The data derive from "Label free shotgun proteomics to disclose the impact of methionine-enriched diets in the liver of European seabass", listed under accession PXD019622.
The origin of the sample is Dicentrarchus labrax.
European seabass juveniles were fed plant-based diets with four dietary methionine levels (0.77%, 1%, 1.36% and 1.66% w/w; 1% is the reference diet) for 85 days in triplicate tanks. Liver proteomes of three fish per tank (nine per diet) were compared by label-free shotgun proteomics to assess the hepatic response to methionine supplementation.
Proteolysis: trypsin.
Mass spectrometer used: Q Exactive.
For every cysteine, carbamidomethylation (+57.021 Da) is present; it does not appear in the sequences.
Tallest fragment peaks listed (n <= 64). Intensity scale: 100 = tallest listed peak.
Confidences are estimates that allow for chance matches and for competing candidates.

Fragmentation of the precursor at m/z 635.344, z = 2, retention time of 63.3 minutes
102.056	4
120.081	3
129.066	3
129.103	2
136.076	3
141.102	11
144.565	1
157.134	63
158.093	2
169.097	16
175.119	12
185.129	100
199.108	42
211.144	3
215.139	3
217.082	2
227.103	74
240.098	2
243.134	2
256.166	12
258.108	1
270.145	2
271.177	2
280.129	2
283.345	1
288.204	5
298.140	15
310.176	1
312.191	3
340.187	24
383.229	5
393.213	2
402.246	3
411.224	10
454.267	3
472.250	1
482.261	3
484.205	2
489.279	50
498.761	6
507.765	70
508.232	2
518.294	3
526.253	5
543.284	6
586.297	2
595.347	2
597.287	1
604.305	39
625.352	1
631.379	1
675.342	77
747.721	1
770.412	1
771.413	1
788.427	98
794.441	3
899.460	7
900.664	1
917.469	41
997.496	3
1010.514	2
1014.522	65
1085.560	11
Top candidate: ALAPELADSNIR
Match probability: 99%
Other contenders: nothing close
Mods: none
Molecular formula: C54H92N16O19
Calculated mass: 1268.6725 Da
Intensity explained: 94%
Bonds covered: 10 of 11
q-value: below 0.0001
Residues whose order the peaks leave open: A1-L2
Fragment matches: 102.056 is E immonium, 141.102 is int AP-CO, 157.134 is a2, 158.093 is y1-NH3, 169.097 is int AP, 175.119 is y1, 185.129 is b2, 199.108 is int PE-CO, 215.139 is int EL-CO, 227.103 is int PE, 243.134 is int EL, 256.166 is b3, 271.177 is y2-NH3, 280.129 is int APE-H2O, 288.204 is y2, 298.140 is int APE, 340.187 is int PEL, 402.246 is y3, 411.224 is int LAPE, 454.267 is a5, 472.250 is y4-NH3, 482.261 is b5, 489.279 is y4, 498.761 is y9-H2O++, 507.765 is y9++, 526.253 is int PELAD, 543.284 is y10++, 586.297 is y5-H2O, 595.347 is b6, 604.305 is y5, 675.342 is y6, 770.412 is y7-H2O, 788.427 is y7, 899.460 is y8-H2O, 917.469 is y8, 997.496 is y9-NH3, 1014.522 is y9, 1085.560 is y10